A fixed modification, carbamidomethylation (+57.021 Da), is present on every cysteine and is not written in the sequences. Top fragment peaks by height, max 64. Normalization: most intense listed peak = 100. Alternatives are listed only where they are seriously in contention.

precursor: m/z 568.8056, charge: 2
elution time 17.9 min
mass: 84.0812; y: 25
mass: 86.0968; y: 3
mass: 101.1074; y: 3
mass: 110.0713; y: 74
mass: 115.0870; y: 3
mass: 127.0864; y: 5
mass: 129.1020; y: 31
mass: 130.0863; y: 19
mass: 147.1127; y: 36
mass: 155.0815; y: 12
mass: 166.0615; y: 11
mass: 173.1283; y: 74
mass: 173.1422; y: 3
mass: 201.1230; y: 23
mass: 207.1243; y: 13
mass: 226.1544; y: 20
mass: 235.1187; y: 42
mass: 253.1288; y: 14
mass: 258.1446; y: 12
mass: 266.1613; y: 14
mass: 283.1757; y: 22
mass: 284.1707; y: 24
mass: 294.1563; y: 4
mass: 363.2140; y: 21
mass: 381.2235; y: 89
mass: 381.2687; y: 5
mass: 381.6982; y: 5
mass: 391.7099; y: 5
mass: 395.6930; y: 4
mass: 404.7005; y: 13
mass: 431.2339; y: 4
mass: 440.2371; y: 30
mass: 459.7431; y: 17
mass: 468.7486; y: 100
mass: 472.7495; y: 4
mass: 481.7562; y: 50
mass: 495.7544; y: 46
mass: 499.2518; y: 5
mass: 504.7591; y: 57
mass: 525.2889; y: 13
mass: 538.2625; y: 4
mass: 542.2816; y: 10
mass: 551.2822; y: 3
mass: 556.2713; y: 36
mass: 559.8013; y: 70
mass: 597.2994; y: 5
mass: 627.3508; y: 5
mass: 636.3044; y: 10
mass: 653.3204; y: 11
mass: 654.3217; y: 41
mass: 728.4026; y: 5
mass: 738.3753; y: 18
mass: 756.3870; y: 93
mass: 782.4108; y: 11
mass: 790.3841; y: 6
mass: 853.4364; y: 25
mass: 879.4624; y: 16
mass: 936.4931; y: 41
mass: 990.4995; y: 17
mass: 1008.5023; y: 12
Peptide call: SLGPKGSEPHK
Est. probability: 99%
Modifications: none | Formula: C49H81N15O16 | Calculated monoisotopic mass: 1135.5986 Da | Matched intensity: 81% | Neutral mass: 1135.597 Da | Residues the ladder does not order: none
Annotated peaks: 147.1127 -> y1+, 284.1707 -> y2+, 381.2235 -> y3+, 597.2994 -> y5+, 654.3217 -> y6+, 782.4108 -> y7+, 391.7099 -> y7++, 879.4624 -> y8+, 440.2371 -> y8++, 936.4931 -> y9+, 468.7486 -> y9++, 525.2889 -> y10++, 201.1230 -> b2+, 258.1446 -> b3+, 627.3508 -> b7+, 756.3870 -> b8+, 853.4364 -> b9+, 990.4995 -> b10+, 495.7544 -> b10++, 129.1020 -> y1-H2O+, 130.0863 -> y1-NH3+, 266.1613 -> y2-H2O+, 363.2140 -> y3-H2O+, 636.3044 -> y6-H2O+, 431.2339 -> y8-H2O++, 459.7431 -> y9-H2O++, 738.3753 -> b8-H2O+, 173.1283 -> a2+, 559.8013 -> p-H2O++, 127.0864 -> GP-CO internal, 155.0815 -> GP internal, 207.1243 -> PH-CO internal, 226.1544 -> PK internal, 235.1187 -> PH internal, 283.1757 -> GPK internal, 499.2518 -> PKGSE internal, 84.0812 -> Imm-K-NH3, 86.0968 -> Imm-L/I, 101.1074 -> Imm-K, 110.0713 -> Imm-H

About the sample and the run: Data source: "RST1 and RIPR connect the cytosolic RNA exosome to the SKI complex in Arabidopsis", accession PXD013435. organism=Arabidopsis thaliana. Flower buds lysed in Tris/NaCl/Triton buffer; anti-GFP (or anti-HA control) magnetic microbead IP on MACS columns; on-bead elution, trypsin digestion; nanoLC-MS/MS on EASY-nLC 1000 with Q Exactive Plus. The sample: strain: Col-0; material: flower buds. Protein digestion was performed with trypsin.